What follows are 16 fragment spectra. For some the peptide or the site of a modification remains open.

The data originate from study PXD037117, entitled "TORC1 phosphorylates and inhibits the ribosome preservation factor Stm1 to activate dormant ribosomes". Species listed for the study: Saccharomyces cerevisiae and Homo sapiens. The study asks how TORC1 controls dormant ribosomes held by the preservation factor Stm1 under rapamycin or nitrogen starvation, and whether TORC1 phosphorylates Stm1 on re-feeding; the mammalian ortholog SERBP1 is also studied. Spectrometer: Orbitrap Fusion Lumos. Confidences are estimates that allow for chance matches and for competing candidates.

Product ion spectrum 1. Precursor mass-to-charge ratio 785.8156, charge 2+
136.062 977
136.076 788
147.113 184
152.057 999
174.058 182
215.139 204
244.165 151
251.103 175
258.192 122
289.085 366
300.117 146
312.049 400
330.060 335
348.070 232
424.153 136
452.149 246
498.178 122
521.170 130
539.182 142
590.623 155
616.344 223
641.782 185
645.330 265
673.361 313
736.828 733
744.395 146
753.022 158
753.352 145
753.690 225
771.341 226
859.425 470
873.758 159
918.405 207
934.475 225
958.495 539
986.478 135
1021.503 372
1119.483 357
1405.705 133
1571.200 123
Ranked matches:
- (ac)-MDYSNFGNSAS(ph)KK, probability 65%
- (ac)-MDYSNFGNS(ph)ASKK, probability 35%
Positional isomers that this scan does not fully resolve.
Peak identities, assuming the first:
136.076 → imm Y
147.113 → y1
174.058 → b1
251.103 → YS internal
289.085 → b2
424.153 → a3
452.149 → b3
521.170 → b4-H2O
539.182 → b4
616.344 → y6-H3PO4
641.782 → y11++
673.361 → y7-H3PO4
736.828 → precursor-H3PO4++
771.341 → y7
918.405 → y8
934.475 → y9-H3PO4
1021.503 → y10-H3PO4
1119.483 → y10

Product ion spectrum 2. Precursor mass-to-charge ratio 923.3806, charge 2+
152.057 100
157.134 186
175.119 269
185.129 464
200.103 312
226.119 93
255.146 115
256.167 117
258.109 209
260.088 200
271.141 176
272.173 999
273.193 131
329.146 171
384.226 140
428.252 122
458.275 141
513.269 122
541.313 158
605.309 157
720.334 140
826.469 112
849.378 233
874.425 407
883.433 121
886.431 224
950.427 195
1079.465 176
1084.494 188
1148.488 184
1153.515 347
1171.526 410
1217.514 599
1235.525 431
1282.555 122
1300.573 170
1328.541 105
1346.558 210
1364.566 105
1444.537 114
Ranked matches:
- LAAQESS(ph)ETEDM(ox)SVPR, probability 95%
Peak identities:
157.134 → a2
175.119 → y1
185.129 → b2
200.103 → AQ internal
255.146 → y2-NH3
256.167 → b3
258.109 → QE internal
271.141 → AAQ internal
272.173 → y2
329.146 → AQE internal
384.226 → b4
458.275 → y4
513.269 → b5
541.313 → y5-CH4SO
605.309 → y5
720.334 → y6
849.378 → y7
886.431 → y8-CH4SO
950.427 → y8
1079.465 → y9
1148.488 → y10-H3PO4
1235.525 → y11-H3PO4
1364.566 → y12-H3PO4
1444.537 → y12-H2O

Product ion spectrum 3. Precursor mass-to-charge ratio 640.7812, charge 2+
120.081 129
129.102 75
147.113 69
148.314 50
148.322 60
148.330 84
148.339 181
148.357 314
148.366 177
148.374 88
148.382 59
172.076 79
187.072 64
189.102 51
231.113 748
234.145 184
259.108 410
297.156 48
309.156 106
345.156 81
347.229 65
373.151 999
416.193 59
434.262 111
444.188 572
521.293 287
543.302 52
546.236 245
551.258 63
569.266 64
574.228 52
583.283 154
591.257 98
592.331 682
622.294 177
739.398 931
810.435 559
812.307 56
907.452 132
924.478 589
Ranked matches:
- (ac)-S(ph)FNAFASSLSK, probability 99%
Peak identities:
120.081 → imm F
129.102 → y1-H2O
147.113 → y1
234.145 → y2
259.108 → b2-H3PO4
347.229 → y3
373.151 → b3-H3PO4
434.262 → y4
444.188 → b4-H3PO4
521.293 → y5
591.257 → b5-H3PO4
592.331 → y6
739.398 → y7
810.435 → y8
907.452 → y9-NH3
924.478 → y9

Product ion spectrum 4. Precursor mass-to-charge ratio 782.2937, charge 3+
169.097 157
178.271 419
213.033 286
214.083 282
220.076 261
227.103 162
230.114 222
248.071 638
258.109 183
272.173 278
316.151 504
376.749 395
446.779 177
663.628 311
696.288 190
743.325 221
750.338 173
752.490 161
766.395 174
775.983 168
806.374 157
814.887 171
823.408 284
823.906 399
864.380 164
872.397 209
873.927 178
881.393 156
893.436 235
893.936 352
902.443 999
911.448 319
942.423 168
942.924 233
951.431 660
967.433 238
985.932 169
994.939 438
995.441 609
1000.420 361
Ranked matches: no reliable match

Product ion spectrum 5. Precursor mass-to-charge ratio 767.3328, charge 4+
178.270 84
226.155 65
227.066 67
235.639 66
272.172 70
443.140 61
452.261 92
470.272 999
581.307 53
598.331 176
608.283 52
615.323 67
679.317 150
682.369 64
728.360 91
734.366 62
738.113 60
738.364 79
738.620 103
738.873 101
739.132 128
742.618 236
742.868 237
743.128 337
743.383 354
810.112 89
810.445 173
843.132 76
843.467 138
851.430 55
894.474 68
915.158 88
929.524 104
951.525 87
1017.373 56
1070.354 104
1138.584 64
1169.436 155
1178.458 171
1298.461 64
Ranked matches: no peptide assigned

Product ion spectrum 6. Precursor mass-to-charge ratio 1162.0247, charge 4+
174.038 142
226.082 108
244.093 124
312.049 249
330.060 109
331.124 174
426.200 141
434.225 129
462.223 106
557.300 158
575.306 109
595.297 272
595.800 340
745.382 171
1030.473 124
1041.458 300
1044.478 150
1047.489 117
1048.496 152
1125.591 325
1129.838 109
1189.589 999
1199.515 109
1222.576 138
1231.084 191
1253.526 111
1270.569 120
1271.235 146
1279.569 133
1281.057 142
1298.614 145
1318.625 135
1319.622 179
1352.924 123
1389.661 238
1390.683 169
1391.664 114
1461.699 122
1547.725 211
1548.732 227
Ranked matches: unknown

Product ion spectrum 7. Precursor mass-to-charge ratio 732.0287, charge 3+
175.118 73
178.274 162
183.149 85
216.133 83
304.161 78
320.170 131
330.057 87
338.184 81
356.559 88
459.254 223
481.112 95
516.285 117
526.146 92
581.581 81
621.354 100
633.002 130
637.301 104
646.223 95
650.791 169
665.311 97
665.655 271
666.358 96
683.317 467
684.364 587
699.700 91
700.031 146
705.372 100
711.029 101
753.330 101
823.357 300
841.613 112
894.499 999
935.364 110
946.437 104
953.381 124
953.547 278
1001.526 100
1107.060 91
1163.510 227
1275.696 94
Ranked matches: unknown

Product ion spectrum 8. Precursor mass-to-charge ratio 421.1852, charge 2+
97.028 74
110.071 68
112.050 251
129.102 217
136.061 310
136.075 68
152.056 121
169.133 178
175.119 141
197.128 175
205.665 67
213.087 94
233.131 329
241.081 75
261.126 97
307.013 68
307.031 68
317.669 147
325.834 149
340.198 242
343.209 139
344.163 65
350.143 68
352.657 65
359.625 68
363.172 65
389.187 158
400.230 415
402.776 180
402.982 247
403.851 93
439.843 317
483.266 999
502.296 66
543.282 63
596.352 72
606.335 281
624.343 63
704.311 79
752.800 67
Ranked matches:
- M(ox)LT(ph)GPAR, probability 99%
Peak identities:
175.119 → y1
197.128 → b2-CH4SO
233.131 → a2
261.126 → b2
343.209 → y3
344.163 → b3-H3PO4
389.187 → precursor-CH4SO++
400.230 → y4
483.266 → y5-H3PO4
596.352 → y6-H3PO4

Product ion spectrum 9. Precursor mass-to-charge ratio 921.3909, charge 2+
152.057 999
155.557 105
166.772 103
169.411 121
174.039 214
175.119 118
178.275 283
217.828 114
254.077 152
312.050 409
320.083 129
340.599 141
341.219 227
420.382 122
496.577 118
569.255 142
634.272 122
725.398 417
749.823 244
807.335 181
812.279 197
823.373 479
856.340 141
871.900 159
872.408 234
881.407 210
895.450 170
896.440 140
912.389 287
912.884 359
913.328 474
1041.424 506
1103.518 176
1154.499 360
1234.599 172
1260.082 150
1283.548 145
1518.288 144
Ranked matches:
- LDDNTELKTY(ph)FC(cam)SR, probability 99%
Peak identities:
175.119 → y1
569.255 → y4
749.823 → y11++
807.335 → y12++
812.279 → y5
856.340 → y13-NH3++
872.408 → precursor-H3PO4++
912.389 → precursor-H2O++
912.884 → precursor-NH3++
913.328 → y6
1041.424 → y7
1154.499 → y8
1283.548 → y9

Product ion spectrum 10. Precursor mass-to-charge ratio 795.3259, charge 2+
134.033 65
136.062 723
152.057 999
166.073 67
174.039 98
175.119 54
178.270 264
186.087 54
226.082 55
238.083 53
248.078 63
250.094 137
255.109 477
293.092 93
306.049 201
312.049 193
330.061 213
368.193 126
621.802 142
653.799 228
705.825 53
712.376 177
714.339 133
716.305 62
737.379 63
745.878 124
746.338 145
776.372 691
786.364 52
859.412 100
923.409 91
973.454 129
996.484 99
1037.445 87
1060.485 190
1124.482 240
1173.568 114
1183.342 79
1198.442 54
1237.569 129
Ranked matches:
- NAS(ph)ISNM(ox)PAM(ox)NTAR, probability 99%
Peak identities:
175.119 → y1
186.087 → b2
255.109 → b3-H3PO4
368.193 → b4-H3PO4
653.799 → y12-H3PO4++
712.376 → y7-CH4SO
716.305 → b7-H3PO4
746.338 → precursor-H3PO4++
776.372 → y7
859.412 → y8-CH4SO
923.409 → y8
973.454 → y9-CH4SO
1037.445 → y9
1060.485 → y10-CH4SO
1124.482 → y10
1173.568 → y11-CH4SO
1237.569 → y11

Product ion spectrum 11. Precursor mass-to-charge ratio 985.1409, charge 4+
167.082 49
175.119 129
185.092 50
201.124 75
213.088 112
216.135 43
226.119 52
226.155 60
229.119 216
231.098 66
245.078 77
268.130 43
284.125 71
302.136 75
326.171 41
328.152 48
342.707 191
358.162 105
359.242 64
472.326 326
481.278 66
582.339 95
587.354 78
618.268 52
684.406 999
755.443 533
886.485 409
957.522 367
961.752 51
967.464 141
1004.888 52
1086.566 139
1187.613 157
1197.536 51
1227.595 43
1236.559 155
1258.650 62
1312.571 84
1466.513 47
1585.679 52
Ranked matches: unknown

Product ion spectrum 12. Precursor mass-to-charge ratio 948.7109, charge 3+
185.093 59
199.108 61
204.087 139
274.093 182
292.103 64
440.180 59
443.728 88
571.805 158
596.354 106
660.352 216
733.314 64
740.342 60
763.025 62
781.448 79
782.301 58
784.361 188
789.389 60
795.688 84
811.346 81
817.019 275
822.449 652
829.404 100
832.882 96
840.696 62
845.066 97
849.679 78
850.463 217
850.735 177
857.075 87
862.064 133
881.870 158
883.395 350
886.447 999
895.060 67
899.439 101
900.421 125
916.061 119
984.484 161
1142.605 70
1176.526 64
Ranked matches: unassigned

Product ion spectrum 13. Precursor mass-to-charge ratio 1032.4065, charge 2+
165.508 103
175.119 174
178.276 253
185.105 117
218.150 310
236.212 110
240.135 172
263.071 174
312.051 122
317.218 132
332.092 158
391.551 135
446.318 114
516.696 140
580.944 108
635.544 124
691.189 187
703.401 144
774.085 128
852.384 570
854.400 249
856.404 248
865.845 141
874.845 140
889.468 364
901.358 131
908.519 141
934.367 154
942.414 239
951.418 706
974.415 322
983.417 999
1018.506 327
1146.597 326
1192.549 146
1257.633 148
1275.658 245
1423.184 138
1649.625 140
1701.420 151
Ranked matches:
- M(ox)DS(ph)DEDEKEGEEEKVAK, probability 99%
Peak identities:
218.150 → y2
263.071 → b2
317.218 → y3
332.092 → b3-H3PO4
691.189 → b6-H3PO4
703.401 → y6
852.384 → y15-H3PO4++
874.845 → b15-H3PO4++
889.468 → y8
901.358 → y15++
983.417 → precursor-H3PO4++
1018.506 → y9
1146.597 → y10
1257.633 → y11-H2O
1275.658 → y11
1649.625 → b14-H3PO4

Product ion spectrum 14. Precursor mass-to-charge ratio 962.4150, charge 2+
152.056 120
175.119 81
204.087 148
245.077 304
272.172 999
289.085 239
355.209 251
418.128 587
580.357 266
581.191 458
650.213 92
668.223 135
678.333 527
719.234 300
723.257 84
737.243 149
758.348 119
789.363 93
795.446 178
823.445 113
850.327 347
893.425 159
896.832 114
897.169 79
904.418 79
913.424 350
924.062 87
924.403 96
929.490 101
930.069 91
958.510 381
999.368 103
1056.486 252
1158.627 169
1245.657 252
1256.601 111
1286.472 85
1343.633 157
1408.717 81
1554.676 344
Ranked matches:
- (ac)-MDEYSSIYSQPKT(ph)PR, probability 99%
Peak identities:
175.119 → y1
245.077 → DE internal
272.172 → y2
289.085 → b2
355.209 → y3-H3PO4
418.128 → b3
580.357 → y5-H3PO4
581.191 → b4
650.213 → b5-H2O
668.223 → b5
678.333 → y5
737.243 → b6-H2O
789.363 → y6-NH3
795.446 → y7-H3PO4
850.327 → b7-H2O
893.425 → y7
913.424 → precursor-H3PO4++
958.510 → y8-H3PO4
1056.486 → y8
1158.627 → y10-H3PO4
1245.657 → y11-H3PO4
1256.601 → y10
1343.633 → y11
1408.717 → y12-H3PO4
1554.676 → b13-H3PO4

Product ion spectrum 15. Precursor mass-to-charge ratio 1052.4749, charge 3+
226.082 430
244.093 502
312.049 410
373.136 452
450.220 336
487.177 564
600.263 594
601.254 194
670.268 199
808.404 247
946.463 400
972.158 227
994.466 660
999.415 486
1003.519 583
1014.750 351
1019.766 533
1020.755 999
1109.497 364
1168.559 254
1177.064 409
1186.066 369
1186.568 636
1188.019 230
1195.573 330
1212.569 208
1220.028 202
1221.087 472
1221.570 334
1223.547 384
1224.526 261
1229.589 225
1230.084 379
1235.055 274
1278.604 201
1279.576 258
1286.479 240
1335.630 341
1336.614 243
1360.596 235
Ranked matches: no peptide assigned

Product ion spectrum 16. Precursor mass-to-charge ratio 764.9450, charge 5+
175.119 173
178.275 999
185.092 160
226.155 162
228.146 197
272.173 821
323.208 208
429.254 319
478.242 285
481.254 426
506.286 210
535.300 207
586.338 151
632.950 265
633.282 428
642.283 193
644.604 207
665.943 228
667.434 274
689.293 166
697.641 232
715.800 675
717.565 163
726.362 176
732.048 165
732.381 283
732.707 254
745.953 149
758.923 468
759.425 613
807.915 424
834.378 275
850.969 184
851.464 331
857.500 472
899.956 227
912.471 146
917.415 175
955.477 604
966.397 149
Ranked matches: unknown